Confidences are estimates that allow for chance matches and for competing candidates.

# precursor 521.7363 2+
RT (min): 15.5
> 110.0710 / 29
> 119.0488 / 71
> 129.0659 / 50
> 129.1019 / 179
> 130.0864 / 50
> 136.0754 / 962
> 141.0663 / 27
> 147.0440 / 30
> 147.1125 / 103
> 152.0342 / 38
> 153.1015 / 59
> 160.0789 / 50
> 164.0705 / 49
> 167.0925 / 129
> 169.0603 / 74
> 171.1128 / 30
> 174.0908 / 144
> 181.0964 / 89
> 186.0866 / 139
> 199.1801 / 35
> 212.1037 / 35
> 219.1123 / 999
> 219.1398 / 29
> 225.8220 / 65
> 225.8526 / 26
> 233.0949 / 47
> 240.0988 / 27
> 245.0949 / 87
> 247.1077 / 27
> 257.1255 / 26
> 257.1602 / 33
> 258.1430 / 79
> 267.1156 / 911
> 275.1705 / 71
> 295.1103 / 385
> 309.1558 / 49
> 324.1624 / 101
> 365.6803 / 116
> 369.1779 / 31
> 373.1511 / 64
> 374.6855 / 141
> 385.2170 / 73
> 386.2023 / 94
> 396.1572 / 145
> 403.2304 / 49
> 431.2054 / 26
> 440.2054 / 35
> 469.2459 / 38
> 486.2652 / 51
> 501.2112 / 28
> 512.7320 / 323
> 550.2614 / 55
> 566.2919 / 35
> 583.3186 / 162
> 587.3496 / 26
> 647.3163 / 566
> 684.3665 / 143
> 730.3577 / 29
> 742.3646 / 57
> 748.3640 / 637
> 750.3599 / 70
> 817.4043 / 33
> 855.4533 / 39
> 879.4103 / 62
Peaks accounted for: 147.1125 y1 | 275.1705 y2 | 403.2304 y3 | 550.2614 y4 | 647.3163 y5 | 324.1624 y5++ | 748.3640 y6 | 374.6855 y6++ | 879.4103 y7 | 440.2054 y7++ | 295.1103 b2 | 396.1572 b3 | 129.1019 y1-H2O | 130.0864 y1-NH3 | 257.1602 y2-H2O | 258.1430 y2-NH3 | 385.2170 y3-H2O | 386.2023 y3-NH3 | 486.2652 y4-CH4SO | 583.3186 y5-CH4SO | 684.3665 y6-CH4SO | 730.3577 y6-H2O | 365.6803 y6-H2O++ | 267.1156 a2 | 512.7320 parent-H2O++ | 233.0949 internal MT | 245.0949 internal PM(+15.99) | 257.1255 internal QQ | 373.1511 internal PM(+15.99)Q | 501.2112 internal PM(+15.99)QQ | 136.0754 Imm-Y
Best hit: YMTPM(+15.99)QQK
Reliability: confident
Molecular formula: C44H71N11O14S2; Theoretical neutral mass: 1041.4623 Da; Cleavages seen: 7 of 7; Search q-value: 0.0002; Taxon: Homo sapiens; Observed mass: 1041.458 Da

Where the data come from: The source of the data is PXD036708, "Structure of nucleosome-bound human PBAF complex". Sample organism: Homo sapiens. Sample conditions: strain: Expi293F; material: purified recombinant PBAF complex bound to acetylated nucleosome; treatment: DSS cross-linking with ADP-BeF3. The digest was prepared with trypsin. Acquisition: HCD on Q Exactive.